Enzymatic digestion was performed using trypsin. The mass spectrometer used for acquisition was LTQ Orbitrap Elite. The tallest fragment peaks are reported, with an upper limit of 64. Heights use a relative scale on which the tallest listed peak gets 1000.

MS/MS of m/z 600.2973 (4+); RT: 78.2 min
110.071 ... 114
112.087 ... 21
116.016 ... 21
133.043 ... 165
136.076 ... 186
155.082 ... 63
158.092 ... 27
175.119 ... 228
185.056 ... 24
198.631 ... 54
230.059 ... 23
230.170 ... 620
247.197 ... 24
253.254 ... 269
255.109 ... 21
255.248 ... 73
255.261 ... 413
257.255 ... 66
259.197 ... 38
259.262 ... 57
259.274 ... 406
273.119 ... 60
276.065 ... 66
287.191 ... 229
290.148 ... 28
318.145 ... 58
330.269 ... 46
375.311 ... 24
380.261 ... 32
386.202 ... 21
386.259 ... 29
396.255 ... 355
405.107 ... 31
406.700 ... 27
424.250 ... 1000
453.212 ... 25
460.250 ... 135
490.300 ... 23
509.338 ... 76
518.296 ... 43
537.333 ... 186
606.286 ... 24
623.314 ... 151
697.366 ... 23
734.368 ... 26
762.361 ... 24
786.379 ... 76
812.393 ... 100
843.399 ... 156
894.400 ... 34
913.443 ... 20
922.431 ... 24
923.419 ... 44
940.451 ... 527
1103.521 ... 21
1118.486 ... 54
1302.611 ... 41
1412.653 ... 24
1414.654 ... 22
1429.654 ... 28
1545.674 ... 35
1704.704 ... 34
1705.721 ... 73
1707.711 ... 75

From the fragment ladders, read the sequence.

With a charge of 4+, the precursor at m/z 600.2973 amounts to 2397.160 Da as a neutral molecule.

y ladder, read from the C-terminal end, beginning with water plus a proton (19.018):
y1 175.119: +156.101 = R
y2 290.148: +115.029 = D
y4 460.250: +170.102 = a gap (could be A + V, or G + L/I, in either order)
y5 623.314: +163.064 = Y
y6 786.379: +163.065 = Y
y7 843.399: +57.020 = G
y8 940.451: +97.052 = P
Between the last y ion and the whole peptide (MH+): 1457.72 = an open gap

For the b series, read from the N-terminus and start from a proton (1.007):
b1 287.191: +286.184 = G with the terminal +229.16
b2 424.250: +137.059 = H
b3 537.333: +113.083 = L/I
b4 697.366: +160.033 = C(+57.02)
b5 812.393: +115.027 = D

Joining the ladders at b 812.393 and y 940.451: 646.33 = an open gap

From these steps alone: (+229.16)-GHLC(+57.02)D[gap 646.33]PGYY[gap 170.102]DR. I and L are not distinguished.

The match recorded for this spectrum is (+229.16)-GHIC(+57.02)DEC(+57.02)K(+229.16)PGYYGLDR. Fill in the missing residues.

EC(+57.02)K(+229.16) accounts for the 646.33 gap (calc. 646.331).
GL accounts for the 170.102 gap (calc. 170.106).
Calculated mass 2397.161 Da; observed 2397.160 Da.

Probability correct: 0.99
Peak annotations:
110.07 → imm. H
112.09 → imm. R-NH3
133.04 → imm. C(cam)
136.08 → imm. Y
155.08 → PG internal
158.09 → y(1)-NH3
175.12 → y(1)
230.17 → tag ion
259.20 → a(1)
273.12 → y(2)-NH3
276.07 → C(+57.02)D internal
287.19 → b(1)
290.15 → y(2)
318.15 → PGY internal
386.20 → y(3)-NH3
396.26 → a(2)
405.11 → C(+57.02)DE internal
406.70 → b(5)++
424.25 → b(2)
460.25 → y(4)
490.30 → C(+57.02)K(+229.16)-CO internal
509.34 → a(3)
518.30 → C(+57.02)K(+229.16) internal
537.33 → b(3)
606.29 → y(5)-NH3
623.31 → y(5)
697.37 → b(4)
762.36 → DEC(+57.02)K(+229.16) internal
786.38 → y(6)
812.39 → b(5)
843.40 → y(7)
923.42 → b(6)-H2O
940.45 → y(8)
1103.52 → b(15)-H2O++